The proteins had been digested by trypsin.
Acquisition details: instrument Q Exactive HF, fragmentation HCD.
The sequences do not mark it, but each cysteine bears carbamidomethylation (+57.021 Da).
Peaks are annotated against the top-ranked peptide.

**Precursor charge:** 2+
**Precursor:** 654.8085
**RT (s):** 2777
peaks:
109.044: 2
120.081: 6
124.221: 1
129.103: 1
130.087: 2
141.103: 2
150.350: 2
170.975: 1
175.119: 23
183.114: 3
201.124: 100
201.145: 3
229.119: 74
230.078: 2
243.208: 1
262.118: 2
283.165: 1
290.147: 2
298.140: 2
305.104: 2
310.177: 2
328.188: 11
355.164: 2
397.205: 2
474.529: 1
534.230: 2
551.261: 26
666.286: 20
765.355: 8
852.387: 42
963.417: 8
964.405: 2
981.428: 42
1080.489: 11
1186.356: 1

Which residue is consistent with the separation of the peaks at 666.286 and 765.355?
gap=99.069; residue=valine (V); residue mass=99.068

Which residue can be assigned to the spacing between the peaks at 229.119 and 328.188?
The match is valine (V): gap 99.069, residue mass 99.068.

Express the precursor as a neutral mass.
The calculation (m/z − 1.00728) × 2 returns 1307.602 Da.

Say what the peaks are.
175.119: y1
290.147: y2
551.261: y4
666.286: y5
765.355: y6
852.387: y7
981.428: y8
1080.489: y9
229.119: b2
328.188: b3
534.230: y4-NH3
963.417: y8-H2O
964.405: y8-NH3
310.177: b3-H2O
201.124: a2
230.078: internal DN
262.118: internal NF
120.081: F immonium

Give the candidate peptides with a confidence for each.
DLVESVDNFDR [very high]

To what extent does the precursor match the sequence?
theoretical_mz=654.8070; error=+2.4 ppm.